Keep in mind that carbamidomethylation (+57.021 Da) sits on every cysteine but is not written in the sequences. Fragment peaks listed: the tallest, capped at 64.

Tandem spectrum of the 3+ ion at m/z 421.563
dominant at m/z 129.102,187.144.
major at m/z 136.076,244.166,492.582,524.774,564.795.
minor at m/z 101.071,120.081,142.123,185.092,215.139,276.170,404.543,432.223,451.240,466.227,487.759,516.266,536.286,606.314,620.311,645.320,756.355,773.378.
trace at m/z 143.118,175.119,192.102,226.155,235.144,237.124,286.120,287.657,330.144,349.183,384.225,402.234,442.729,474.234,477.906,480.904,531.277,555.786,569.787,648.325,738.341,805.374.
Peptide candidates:
  TIFKQNEGTPK | 99%
PTMs: none
Molecular formula: C56H91N15O18
Explained intensity: 59%
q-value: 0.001
Order not shown by the fragments: T1-I2, G8-T9, P10-K11
Peak labels: 244.166 is y2 | 402.234 is y4 | 531.277 is y5 | 645.320 is y6 | 773.378 is y7 | 451.240 is y8^2+ | 524.774 is y9^2+ | 215.139 is b2 | 129.102 is y1-H2O | 226.155 is y2-H2O | 384.225 is y4-H2O | 756.355 is y7-NH3 | 442.729 is y8-NH3^2+ | 516.266 is y9-NH3^2+ | 187.144 is a2 | 276.170 is int. FK | 101.071 is immonium Q | 120.081 is immonium F

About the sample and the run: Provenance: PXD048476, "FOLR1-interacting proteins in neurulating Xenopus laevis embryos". organism=Xenopus laevis. Digestion protease: trypsin. Tandem mass spectra were obtained on Q Exactive.